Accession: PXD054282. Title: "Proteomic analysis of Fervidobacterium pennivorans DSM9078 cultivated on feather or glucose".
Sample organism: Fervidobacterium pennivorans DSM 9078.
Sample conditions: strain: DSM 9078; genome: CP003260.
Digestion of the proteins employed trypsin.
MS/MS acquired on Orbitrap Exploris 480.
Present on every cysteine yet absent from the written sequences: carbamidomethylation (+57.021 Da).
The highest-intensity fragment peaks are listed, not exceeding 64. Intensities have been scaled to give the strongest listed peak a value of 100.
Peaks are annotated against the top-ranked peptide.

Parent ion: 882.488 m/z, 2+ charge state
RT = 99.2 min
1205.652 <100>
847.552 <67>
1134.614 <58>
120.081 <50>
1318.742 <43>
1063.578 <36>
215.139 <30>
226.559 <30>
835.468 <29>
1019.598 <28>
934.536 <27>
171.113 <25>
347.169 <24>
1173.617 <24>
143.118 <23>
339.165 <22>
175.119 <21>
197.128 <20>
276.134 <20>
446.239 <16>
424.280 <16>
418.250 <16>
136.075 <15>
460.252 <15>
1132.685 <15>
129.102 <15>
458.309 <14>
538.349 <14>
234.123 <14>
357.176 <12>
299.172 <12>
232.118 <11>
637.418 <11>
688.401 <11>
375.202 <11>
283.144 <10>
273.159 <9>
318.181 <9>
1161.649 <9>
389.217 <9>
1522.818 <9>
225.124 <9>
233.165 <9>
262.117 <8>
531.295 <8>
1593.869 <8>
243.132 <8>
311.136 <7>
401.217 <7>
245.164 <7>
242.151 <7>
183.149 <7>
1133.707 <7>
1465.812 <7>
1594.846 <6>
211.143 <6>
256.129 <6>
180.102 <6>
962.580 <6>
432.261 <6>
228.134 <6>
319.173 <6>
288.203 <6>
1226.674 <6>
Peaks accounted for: F immonium = 120.081 | a(2) = 143.118 | b(2) = 171.113 | y(1) = 175.119 | int VAG = 228.134 | b(3) = 242.151 | int AGF = 276.134 | y(2) = 288.203 | b(4) = 299.172 | int GFI = 318.181 | int VAGF = 375.202 | int AGFI = 389.217 | b(5) = 446.239 | y(4) = 458.309 | y(6) = 688.401 | y(7) = 835.468 | y(8) = 934.536 | y(9) = 1063.578 | y(10) = 1134.614 | y(11) = 1205.652 | y(12) = 1318.742 | y(13) = 1465.812 | y(14) = 1522.818 | y(15) = 1593.869
Possible identities:
1. AVAGFIAAEVFTEGLIR | 99%
Formula: C82H130N20O23
Backbone bonds with an ion: 13 of 16
Species: Fervidobacterium pennivorans
Specificity: one end was not made by the enzyme
Stretches of unproven order: A1-V2, T12-E13, G14-L15